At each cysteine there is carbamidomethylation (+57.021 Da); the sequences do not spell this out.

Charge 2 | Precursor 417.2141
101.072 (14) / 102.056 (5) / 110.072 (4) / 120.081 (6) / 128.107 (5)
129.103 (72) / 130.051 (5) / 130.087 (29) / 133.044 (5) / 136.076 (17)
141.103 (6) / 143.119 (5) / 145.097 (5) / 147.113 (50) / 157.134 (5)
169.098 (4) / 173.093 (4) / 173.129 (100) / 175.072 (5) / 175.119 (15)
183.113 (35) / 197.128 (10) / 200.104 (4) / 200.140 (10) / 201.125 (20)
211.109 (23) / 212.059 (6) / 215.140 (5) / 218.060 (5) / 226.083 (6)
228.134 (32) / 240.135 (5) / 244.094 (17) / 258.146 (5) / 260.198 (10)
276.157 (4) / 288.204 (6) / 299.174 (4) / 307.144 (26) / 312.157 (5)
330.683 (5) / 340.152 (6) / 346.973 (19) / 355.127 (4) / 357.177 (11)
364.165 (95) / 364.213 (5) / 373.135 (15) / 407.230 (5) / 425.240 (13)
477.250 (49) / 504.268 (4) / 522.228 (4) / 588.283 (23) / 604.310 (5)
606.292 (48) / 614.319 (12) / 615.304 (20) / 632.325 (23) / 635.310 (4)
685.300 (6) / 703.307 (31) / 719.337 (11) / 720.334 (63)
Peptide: LNELGCK
Posterior probability: 99%
Runners-up: -
Mods: only the fixed ones
Share of listed intensity explained: 56%
Bond coverage: 6 of 6
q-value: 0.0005
Taxon: Clostridioides difficile
Neutral mass: 832.414 Da
Order not shown by the fragments: none
Peak labels: 147.113 is y1; 307.144 is y2; 364.165 is y3; 477.250 is y4; 606.292 is y5; 720.334 is y6; 228.134 is b2; 357.177 is b3; 129.103 is y1-H2O; 130.087 is y1-NH3; 588.283 is y5-H2O; 703.307 is y6-NH3; 211.109 is b2-NH3; 340.152 is b3-NH3; 200.140 is a2; 218.060 is internal GC; 226.083 is internal NE-H2O; 244.094 is internal NE; 102.056 is imm E; 133.044 is imm C(cam)

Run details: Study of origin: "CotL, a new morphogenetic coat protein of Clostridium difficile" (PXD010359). The sample is from Clostridioides difficile 630. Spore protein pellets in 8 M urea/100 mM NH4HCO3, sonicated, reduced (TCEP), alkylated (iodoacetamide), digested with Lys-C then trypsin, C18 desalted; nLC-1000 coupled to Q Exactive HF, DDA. The sample: strain: 630; material: spores; extract: total spore proteins, urea 8 M. The protease here was trypsin. Recorded with HCD fragmentation (instrument: Q Exactive HF).